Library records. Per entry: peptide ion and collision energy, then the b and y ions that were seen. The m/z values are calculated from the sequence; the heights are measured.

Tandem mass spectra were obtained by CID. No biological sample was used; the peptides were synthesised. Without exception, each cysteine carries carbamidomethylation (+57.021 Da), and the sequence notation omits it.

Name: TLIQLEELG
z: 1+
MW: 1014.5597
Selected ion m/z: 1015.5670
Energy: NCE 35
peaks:
456.282; 100 <b4>
569.366; 400 <b5>
688.351; 300 <y6>
698.408; 700 <b6>
801.435; 300 <y7>
827.451; 3701 <b7>
940.535; 9999 <b8>
//

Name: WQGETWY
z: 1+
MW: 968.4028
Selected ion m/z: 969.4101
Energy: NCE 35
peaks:
315.145; 1800 <b2>
368.160; 700 <y2>
372.167; 500 <b3>
469.208; 600 <y3>
501.209; 3501 <b4>
598.251; 400 <y4>
602.257; 2800 <b5>
655.272; 2099 <y5>
783.331; 400 <y6>
788.336; 9999 <b6>
//

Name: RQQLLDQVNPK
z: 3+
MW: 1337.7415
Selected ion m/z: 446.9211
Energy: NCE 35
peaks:
143.087; 300 <b2^2>
147.113; 400 <y1>
207.116; 300 <b3^2>
229.142; 500 <y4^2>
244.166; 1800 <y2>
263.658; 2500 <b4^2>
285.167; 400 <b2>
293.171; 500 <y5^2>
320.200; 4799 <b5^2>
350.685; 3401 <y6^2>
358.208; 2700 <y3>
377.714; 1700 <b6^2>
407.227; 1800 <y7^2>
413.226; 2199 <b3>
457.277; 2600 <y4>
463.769; 200 <y8^2>
491.277; 3601 <b8^2>
526.310; 7001 <b4>
527.798; 2300 <y9^2>
548.299; 3999 <b9^2>
585.336; 9999 <y5>
591.828; 900 <y10^2>
596.825; 700 <b10^2>
639.394; 2400 <b5>
700.362; 8300 <y6>
754.421; 400 <b6>
813.446; 1000 <y7>
882.479; 100 <b7>
//